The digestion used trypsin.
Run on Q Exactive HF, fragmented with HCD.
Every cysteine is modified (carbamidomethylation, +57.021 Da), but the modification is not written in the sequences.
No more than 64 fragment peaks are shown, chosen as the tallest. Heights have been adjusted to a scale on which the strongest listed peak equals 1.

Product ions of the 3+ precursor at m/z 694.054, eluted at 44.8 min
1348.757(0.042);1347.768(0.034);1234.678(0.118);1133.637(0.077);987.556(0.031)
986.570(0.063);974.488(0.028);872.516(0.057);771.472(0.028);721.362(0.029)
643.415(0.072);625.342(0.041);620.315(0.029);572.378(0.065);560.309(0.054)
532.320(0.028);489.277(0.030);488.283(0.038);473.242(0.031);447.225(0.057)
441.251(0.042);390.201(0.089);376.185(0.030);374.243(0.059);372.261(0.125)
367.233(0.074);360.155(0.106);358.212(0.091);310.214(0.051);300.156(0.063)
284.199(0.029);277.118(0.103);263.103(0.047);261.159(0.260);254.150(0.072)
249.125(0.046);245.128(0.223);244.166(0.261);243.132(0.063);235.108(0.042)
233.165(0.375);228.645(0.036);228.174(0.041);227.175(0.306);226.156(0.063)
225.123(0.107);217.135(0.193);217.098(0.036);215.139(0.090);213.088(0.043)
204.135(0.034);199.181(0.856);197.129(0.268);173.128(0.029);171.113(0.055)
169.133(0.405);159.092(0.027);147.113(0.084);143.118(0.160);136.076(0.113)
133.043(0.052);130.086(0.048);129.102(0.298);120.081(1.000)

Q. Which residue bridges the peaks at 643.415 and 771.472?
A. The distance between the peaks is 128.057, which fits the residue mass of glutamine (Q), 128.059.

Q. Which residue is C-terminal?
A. Lysine, K.

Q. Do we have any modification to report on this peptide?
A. The answer is no.

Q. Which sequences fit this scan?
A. LLFDPFLTFNTQATVKPK (confident)

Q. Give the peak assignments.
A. {"120.081": "Imm-F", "129.102": "y1-H2O", "130.086": "y1-NH3", "147.113": "y1", "197.129": "LT-H2O internal", "199.181": "a2", "213.088": "DP internal", "215.139": "LT internal", "217.135": "PF-CO internal", "226.156": "y2-H2O", "227.175": "b2", "233.165": "LF-CO internal", "235.108": "FD-CO internal", "244.166": "y2", "245.128": "PF internal", "249.125": "TF internal", "261.159": "LF internal", "263.103": "FD internal", "358.212": "PFL internal", "360.155": "FDP internal", "372.261": "y3", "374.243": "b3", "376.185": "LFD internal", "473.242": "LFDP internal", "572.378": "y5", "643.415": "y6", "771.472": "y7", "872.516": "y8", "986.570": "y9", "1133.637": "y10", "1234.678": "y11", "1347.768": "y12"}

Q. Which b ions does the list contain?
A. b2 and b3.

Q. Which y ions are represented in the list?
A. y1, y2, y3, y5, y6, y7, y8, y9, y10, y11 and y12.

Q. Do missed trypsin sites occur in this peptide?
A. There are none.